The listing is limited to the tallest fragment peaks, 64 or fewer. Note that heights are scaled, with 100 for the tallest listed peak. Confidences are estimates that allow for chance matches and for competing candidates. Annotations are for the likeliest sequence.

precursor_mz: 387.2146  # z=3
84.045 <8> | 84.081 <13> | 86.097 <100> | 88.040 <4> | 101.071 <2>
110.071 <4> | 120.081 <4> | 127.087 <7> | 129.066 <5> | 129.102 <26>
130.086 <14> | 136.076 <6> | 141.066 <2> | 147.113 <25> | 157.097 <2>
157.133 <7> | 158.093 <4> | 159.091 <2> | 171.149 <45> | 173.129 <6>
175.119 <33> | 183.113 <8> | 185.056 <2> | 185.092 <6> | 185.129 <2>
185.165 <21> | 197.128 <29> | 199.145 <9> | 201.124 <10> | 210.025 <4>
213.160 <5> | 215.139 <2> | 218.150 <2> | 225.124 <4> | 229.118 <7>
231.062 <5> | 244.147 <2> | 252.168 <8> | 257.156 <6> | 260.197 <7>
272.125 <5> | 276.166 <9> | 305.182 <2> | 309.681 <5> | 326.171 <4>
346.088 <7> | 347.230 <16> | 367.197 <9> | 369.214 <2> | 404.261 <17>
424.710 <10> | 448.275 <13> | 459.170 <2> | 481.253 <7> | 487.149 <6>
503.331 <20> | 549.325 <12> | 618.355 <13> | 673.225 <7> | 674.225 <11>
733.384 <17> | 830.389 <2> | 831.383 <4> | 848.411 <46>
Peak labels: [(84.08, "imm. K-17"), (86.10, "imm. L/I"), (88.04, "imm. D"), (158.09, "y1-17"), (171.15, "a2"), (175.12, "y1"), (185.17, "internal VI-28"), (199.15, "b2"), (201.12, "internal ID-28"), (213.16, "internal VI"), (229.12, "internal ID"), (231.06, "internal DD"), (252.17, "y4(2+)"), (276.17, "y2"), (309.68, "y5(2+)"), (346.09, "internal DDD"), (367.20, "y6(2+)"), (404.26, "y3"), (424.71, "y7(2+)"), (459.17, "internal IDDD"), (481.25, "y8(2+)"), (503.33, "y4"), (618.36, "y5"), (733.38, "y6"), (831.38, "y7-17"), (848.41, "y7")]
Best candidate: VVIDDDVKTR, 99%
PTMs: none
Formula: C49H86N14O18
Calculated monoisotopic mass: 1158.6245 Da
Backbone bonds with an ion: 8 of 9
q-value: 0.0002
Taxon: Dreissena polymorpha
Neutral mass: 1158.622 Da

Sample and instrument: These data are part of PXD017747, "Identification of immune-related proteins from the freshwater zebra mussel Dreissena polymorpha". The sample comes from Dreissena polymorpha. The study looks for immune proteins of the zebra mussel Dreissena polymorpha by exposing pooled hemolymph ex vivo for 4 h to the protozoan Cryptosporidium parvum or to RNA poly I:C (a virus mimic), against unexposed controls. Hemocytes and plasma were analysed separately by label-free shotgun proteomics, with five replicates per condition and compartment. Proteins were cut into peptides with trypsin. Which instrument? Q Exactive HF.